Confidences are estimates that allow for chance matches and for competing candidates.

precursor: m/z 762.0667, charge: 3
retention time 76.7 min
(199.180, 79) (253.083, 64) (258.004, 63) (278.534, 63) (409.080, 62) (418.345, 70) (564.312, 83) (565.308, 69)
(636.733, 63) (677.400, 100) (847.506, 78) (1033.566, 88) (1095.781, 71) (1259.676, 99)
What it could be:
- IIAEGANGPTTPEADK[Acetyl]IFLER - 90%
Formula: C101H162N26O34
Share of listed intensity explained: 50%
Bond coverage: 5 of 20
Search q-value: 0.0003
Assignments: 677.400 y5 | 1259.676 y10 | 1033.566 y8 | 564.312 y4 | 199.180 a2 | 847.506 y6

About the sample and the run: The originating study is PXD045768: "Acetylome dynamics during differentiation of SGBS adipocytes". The sample under study is from Homo sapiens. The sample: strain: SGBS; material: differentiating adipocytes (cells); treatment: adipogenic differentiation; extract: acetyl-lysine immunoaffinity enriched peptides. Digest: trypsin. Spectra from Q Exactive HF.